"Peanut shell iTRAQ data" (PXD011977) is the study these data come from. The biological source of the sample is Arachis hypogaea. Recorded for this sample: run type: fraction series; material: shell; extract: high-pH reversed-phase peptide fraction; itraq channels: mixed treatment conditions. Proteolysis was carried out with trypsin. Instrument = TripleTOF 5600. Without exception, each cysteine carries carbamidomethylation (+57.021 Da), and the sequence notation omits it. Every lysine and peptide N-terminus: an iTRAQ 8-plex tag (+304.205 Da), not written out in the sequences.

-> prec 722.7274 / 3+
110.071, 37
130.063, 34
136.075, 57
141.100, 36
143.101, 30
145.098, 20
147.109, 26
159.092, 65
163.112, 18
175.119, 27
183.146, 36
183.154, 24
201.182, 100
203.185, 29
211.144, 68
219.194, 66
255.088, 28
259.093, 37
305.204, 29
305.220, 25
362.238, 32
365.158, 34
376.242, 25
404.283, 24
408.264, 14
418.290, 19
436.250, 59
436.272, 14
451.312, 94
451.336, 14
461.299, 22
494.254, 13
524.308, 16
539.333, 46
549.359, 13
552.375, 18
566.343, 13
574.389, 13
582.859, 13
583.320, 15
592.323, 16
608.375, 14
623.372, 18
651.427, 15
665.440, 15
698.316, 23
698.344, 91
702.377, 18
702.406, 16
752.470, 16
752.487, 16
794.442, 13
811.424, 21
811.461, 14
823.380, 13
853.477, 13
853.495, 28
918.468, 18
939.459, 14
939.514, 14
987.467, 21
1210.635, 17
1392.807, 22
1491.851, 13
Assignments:
451.312,y_1
665.440,y_3
752.487,y_4
436.250,b_1
583.320,b_2
698.344,b_3
811.424,b_4
1210.635,y_8-NH3
408.264,a_1
159.092,immonium W
Candidate sequences:
1) MFDIQTSTWSTLK - 0.99
Molecular formula: C84[13C]14H156N22[15N]2O28S
Monoisotopic mass: 2165.1652 Da
Intensity explained: 23%
Source protein: ACB domain-containing protein (Ahy_A06g027387, A0A445CNH9)
Taxon: Arachis hypogaea
Observed mass: 2165.160 Da
Residues the ladder does not order: Q5-W9, T11-L12